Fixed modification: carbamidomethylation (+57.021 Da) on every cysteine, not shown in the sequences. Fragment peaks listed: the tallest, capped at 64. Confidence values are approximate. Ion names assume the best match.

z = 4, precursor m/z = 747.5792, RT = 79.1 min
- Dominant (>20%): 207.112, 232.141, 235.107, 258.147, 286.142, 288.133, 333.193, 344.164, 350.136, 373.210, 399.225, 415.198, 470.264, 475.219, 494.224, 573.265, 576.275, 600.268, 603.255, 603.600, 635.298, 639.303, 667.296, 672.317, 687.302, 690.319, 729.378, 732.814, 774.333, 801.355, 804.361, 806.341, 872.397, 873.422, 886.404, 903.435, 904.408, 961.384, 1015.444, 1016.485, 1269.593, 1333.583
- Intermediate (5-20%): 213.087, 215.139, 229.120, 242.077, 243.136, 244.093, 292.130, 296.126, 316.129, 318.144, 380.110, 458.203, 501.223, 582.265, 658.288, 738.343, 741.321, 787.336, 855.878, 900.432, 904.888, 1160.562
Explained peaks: [(258.15, "y2-H2O"), (292.13, "int. SFG"), (318.14, "b3-H2O"), (344.16, "int. PVM(ox)"), (373.21, "y3"), (494.22, "b5"), (501.22, "int. PHHE"), (573.27, "b6-H2O"), (603.26, "y15 3+"), (635.30, "y11-CH4SO 2+"), (639.30, "y5"), (658.29, "y11-H2O 2+"), (667.30, "y11 2+"), (732.81, "y12 2+"), (774.33, "y13-CH4SO 2+"), (806.34, "y13 2+"), (855.88, "y14 2+"), (872.40, "y15-CH4SO 2+"), (873.42, "y7"), (904.41, "y15 2+"), (1269.59, "y11-CH4SO"), (1333.58, "y11")]
Match: TSFGTPTTENGSPVM(ox)MPDM(ox)TPHHEPEK
Chance of being right: 80%
Runners-up: TSFGTPTTENGSPVMM(ox)PDM(ox)TPHHEPEK (5%)
Localization is not certain.
Species: Caenorhabditis elegans
Measured neutral mass: 2986.288 Da

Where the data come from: Species in the dataset: Caenorhabditis elegans and Homo sapiens. Proteins were digested with trypsin. How were the spectra acquired? On Q Exactive HF, using HCD.